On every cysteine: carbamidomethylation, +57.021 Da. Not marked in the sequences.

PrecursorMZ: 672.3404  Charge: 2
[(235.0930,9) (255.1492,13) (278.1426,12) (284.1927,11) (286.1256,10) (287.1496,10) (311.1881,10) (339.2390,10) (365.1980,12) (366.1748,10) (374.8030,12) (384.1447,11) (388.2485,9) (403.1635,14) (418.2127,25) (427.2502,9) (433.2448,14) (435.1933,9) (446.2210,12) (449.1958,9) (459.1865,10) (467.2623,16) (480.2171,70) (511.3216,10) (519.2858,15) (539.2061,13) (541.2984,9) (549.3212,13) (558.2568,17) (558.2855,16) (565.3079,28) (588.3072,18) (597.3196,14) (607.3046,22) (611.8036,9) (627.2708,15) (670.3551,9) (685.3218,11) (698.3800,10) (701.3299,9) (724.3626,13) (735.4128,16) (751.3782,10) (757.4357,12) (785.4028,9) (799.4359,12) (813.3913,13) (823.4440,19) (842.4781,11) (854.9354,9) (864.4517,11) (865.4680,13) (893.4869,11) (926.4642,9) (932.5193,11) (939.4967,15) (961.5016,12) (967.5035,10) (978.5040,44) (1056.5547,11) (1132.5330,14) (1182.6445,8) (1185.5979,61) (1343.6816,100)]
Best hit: DIHNIYGLYVH
Conf.: confident
PTMs: none; Theoretical neutral mass: 1342.6670 Da; Precursor error: -0.5 ppm; Matched intensity: 35%; Bonds covered: 8 of 10; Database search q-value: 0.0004; Protein: Neutral alpha-glucosidase AB (Ganab, Q8BHN3); Position in protein: 570-580; Peptide ends: one end was not made by the enzyme; Order not shown by the fragments: D1-I2, V10-H11
Ion assignments:
- 255.1492: y2
- 418.2127: y3
- 588.3072: y5
- 751.3782: y6
- 864.4517: y7
- 978.5040: y8
- 558.2855: y9++
- 366.1748: b3
- 480.2171: b4
- 813.3913: b7
- 926.4642: b8
- 1343.6816: precursor
- 433.2448: int(GLYV)

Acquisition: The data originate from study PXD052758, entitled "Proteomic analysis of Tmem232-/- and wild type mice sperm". Sample organism: Mus musculus. Digestion: trypsin. Measurements were performed with timsTOF Pro as the instrument. Fragments with a clear isotope pattern were recalculated as singly charged ions.